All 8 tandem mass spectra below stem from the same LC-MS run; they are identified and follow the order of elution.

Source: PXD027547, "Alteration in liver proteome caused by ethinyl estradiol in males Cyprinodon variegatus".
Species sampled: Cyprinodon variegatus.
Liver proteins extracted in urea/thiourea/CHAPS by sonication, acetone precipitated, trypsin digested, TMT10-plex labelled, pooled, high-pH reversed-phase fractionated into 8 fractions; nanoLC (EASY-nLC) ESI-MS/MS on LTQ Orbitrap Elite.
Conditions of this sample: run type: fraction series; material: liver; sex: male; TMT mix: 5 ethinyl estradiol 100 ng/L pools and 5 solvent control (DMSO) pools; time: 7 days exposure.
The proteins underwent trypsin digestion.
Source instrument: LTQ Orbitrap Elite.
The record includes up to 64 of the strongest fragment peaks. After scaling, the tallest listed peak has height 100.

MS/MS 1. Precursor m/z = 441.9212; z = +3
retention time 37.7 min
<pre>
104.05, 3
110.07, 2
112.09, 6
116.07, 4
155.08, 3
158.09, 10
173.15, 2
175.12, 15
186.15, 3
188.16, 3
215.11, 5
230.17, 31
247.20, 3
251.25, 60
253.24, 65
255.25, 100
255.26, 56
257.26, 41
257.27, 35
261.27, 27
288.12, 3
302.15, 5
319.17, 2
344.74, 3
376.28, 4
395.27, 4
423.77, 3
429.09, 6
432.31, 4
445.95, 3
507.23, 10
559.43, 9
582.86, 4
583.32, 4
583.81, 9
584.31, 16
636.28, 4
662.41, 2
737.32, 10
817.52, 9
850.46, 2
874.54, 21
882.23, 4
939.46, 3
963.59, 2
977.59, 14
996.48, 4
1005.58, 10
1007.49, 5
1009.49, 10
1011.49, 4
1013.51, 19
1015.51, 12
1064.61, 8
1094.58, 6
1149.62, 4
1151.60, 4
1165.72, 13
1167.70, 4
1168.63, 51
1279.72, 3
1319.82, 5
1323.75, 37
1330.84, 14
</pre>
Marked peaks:
175.12  y1 +R
319.17  y3 +SG
507.23  y5 +GM
636.28  y6 +E
737.32  y7 +T
344.74  b2 2+ +[TMT6plex]-K[TMT6plex]T
817.52  b3 +E
874.54  b4 +G
1005.58  b5 +M
158.09  y1-NH3
215.11  y2-NH3
302.15  y3-NH3
559.43  a1
977.59  a5
1323.75  p
104.05  immonium M
112.09  immonium R-NH3
230.17  intact tag
Best candidate: [TMT6plex]-K[TMT6plex]TEGMSGR
Confidence: 0.90
Error: +2.7 ppm; Matched intensity: 24%; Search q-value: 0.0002

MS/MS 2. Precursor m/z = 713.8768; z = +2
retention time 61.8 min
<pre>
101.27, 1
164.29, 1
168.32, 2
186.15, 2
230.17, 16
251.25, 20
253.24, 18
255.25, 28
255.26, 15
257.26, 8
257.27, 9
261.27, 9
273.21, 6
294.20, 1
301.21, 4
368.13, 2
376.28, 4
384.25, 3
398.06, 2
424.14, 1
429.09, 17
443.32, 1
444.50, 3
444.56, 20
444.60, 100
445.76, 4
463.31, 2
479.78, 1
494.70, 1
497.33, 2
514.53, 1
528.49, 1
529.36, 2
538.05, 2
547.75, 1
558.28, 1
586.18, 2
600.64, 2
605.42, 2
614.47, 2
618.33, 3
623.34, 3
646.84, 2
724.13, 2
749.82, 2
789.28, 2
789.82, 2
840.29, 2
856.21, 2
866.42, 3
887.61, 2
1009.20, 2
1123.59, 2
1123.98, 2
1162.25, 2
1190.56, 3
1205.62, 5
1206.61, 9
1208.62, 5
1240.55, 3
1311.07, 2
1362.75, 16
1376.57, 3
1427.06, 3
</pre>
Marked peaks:
376.28  y1 +K[TMT6plex]
463.31  y2 +S
623.34  y3 +C[Carbamidomethyl]
866.42  y5 +NE
301.21  b1 +[TMT6plex]-A
384.25  b2-CH4SO
497.33  b3-CH4SO
273.21  a1
230.17  intact tag
Best candidate: [TMT6plex]-AM[Oxidation]LNEC[Carbamidomethyl]SK[TMT6plex]
Confidence: 0.90
Error: +2.0 ppm; Matched intensity: 11%; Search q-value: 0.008

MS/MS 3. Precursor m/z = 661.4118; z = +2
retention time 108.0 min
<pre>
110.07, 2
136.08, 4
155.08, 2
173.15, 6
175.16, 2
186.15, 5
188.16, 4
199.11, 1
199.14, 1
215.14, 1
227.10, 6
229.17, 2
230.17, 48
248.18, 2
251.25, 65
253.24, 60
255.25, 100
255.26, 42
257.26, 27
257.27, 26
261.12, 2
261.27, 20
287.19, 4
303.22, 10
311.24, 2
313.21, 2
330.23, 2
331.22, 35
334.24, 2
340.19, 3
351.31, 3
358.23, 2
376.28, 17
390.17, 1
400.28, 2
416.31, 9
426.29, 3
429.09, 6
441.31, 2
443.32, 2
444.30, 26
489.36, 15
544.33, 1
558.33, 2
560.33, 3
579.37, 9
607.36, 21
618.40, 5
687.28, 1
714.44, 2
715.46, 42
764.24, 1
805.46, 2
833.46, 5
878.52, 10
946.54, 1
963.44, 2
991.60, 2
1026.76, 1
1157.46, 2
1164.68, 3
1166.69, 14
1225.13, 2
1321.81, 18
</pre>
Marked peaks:
376.28  y1 +K[TMT6plex]
489.36  y2 +L
618.40  y3 +E
715.46  y4 +P
358.23  y4 2+
878.52  y5 +Y
991.60  y6 +L
331.22  b1 +[TMT6plex]-T
444.30  b2 +L
607.36  b3 +Y
833.46  b5 +PE
946.54  b6 +L
426.29  b2-H2O
303.22  a1
416.31  a2
579.37  a3
805.46  a5
1321.81  p
340.19  PEL internal
390.17  YPE internal
136.08  immonium Y
230.17  intact tag
Best candidate: [TMT6plex]-TLYPELK[TMT6plex]
Confidence: 0.99
Error: +2.4 ppm; Matched intensity: 40%; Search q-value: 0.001

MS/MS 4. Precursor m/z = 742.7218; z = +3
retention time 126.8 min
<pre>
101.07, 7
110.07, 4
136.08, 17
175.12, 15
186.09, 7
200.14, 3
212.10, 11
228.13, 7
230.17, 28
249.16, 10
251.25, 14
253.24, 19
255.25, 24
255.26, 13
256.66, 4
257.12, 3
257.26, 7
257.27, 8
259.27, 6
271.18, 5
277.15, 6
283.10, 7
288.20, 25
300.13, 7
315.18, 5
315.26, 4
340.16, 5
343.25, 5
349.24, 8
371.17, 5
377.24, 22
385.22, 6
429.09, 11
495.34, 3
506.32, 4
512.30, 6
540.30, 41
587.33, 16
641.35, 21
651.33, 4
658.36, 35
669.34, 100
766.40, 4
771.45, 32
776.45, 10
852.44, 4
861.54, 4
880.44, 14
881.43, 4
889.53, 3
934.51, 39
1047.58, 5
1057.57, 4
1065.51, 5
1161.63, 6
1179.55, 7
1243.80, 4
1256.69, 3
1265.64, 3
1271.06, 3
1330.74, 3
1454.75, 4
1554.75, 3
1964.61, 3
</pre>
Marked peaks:
175.12  y1 +R
288.20  y2 +I
587.33  y5 +GQN
658.36  y6 +A
771.45  y7 +I
934.51  y8 +Y
1161.63  y10 +NI
377.24  b1 +[TMT6plex]-F
540.30  b2 +Y
669.34  b3 +E
766.40  b4 +P
880.44  b5 +N
1065.51  b7 +QG
271.18  y2-NH3
385.22  y3-NH3
651.33  b3-H2O
349.24  a1
512.30  a2
641.35  a3
852.44  a5
186.09  QG internal
200.14  NI-CO internal
212.10  PN internal
228.13  NI internal
249.16  IY-CO internal
257.12  AGQ internal
277.15  IY internal
300.13  NQG internal
340.16  PNQ internal
371.17  AGQN internal
101.07  immonium Q
136.08  immonium Y
230.17  intact tag
Best candidate: [TMT6plex]-FYEPNQGNIYIAGQNIR
Confidence: 0.99
Error: +0.2 ppm; Matched intensity: 72%; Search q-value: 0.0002

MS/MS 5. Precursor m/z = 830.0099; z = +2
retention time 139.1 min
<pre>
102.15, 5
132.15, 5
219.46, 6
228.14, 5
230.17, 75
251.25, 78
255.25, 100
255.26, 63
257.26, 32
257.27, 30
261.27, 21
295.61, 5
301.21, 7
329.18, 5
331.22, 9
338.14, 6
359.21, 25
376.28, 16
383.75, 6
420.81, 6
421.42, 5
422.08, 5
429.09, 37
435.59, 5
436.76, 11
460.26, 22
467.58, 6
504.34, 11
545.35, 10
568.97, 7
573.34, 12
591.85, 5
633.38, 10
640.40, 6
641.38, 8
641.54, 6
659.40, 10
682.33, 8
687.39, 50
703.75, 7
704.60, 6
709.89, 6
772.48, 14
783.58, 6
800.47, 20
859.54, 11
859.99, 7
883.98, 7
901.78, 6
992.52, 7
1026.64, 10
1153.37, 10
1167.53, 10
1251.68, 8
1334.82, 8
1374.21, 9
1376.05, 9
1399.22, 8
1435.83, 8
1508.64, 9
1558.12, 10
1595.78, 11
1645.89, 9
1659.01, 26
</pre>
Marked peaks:
376.28  y1 +K[TMT6plex]
504.34  y2 +Q
633.38  y3 +E
859.54  y5 +LL
359.21  b1 +[TMT6plex]-E
460.26  b2 +T
573.34  b3 +L
687.39  b4 +N
800.47  b5 +I
1026.64  b7 +LL
331.22  a1
545.35  a3
659.40  a4
772.48  a5
1659.01  p
329.18  TLN internal
230.17  intact tag
Best candidate: [TMT6plex]-ETLNILLEQK[TMT6plex]
Confidence: 0.99
Error: +1.9 ppm; Matched intensity: 34%; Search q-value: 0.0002

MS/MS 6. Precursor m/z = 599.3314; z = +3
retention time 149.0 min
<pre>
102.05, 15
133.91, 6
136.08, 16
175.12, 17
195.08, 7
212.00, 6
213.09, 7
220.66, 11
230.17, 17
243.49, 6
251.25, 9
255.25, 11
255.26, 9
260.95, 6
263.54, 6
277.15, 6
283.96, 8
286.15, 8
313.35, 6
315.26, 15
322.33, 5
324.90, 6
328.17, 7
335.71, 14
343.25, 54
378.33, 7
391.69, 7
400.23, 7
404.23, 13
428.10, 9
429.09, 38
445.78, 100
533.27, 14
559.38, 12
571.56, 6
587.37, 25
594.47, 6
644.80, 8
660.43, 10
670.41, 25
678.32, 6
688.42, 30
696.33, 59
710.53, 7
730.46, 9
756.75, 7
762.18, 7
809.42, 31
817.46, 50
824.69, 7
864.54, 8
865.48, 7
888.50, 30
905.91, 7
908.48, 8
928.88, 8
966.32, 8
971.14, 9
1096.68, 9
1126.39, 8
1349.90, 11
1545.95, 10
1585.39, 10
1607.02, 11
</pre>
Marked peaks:
175.12  y1 +R
404.23  y3 +TQ
533.27  y4 +E
696.33  y5 +Y
809.42  y6 +I
908.48  y7 +V
343.25  b1 +[TMT6plex]-L
587.37  b3 +PF
688.42  b4 +T
817.46  b5 +E
888.50  b6 +A
286.15  y2-NH3
678.32  y5-H2O
670.41  b4-H2O
315.26  a1
559.38  a3
660.43  a4
277.15  IY internal
102.05  immonium E
136.08  immonium Y
230.17  intact tag
Best candidate: [TMT6plex]-LPFTEAVIYETQR
Confidence: 0.99
Error: +0.3 ppm; Matched intensity: 50%; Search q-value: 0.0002

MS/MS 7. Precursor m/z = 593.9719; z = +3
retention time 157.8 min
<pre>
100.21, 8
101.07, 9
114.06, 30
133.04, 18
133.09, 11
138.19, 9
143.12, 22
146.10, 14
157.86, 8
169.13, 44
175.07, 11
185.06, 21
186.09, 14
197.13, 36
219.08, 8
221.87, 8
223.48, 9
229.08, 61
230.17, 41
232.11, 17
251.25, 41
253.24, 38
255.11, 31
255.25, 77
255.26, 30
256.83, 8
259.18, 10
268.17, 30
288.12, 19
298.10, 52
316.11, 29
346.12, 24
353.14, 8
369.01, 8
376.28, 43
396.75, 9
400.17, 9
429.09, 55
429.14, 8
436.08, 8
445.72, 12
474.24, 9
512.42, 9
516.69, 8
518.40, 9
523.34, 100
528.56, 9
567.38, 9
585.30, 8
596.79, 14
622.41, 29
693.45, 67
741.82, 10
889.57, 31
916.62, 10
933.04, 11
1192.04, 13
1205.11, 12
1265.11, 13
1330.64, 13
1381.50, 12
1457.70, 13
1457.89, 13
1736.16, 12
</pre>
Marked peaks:
376.28  y1 +K[TMT6plex]
523.34  y2 +F
622.41  y3 +V
693.45  y4 +A
889.57  y6 +PV
114.06  b1 +[Acetyl]-A
229.08  b2 +D
316.11  b3 +S
298.10  b3-H2O
429.14  b4-H2O
288.12  a3
268.17  PVA internal
346.12  GQC[Carbamidomethyl] internal
101.07  immonium Q
133.04  immonium C(cam)
230.17  intact tag
Best candidate: [Acetyl]-ADSMGQC[Carbamidomethyl]VPVAVFK[TMT6plex]
Confidence: 0.99
Error: +2.3 ppm; Matched intensity: 43%; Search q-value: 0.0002

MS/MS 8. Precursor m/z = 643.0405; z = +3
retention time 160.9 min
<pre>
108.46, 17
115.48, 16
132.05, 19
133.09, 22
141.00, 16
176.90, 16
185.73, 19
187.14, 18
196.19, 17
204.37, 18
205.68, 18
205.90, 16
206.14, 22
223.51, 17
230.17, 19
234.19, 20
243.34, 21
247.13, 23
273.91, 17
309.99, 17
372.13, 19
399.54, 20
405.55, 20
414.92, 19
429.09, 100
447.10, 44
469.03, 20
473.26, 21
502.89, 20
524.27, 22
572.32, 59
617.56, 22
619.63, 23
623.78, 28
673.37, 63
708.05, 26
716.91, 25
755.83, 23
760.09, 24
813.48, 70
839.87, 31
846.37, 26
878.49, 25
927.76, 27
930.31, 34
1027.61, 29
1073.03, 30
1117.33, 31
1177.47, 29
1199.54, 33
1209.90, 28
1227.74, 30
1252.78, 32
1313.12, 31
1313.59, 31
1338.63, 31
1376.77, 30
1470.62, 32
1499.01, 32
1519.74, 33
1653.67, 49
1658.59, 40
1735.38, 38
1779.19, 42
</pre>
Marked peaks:
813.48  y7
1027.61  y9 +TI
473.26  b3 +[TMT6plex]-DAG
572.32  b4 +V
673.37  b5 +T
230.17  intact tag
Best candidate: [TMT6plex]-DAGVTVQTISEVLPIR
Confidence: 0.90
Error: +0.4 ppm; Matched intensity: 14%; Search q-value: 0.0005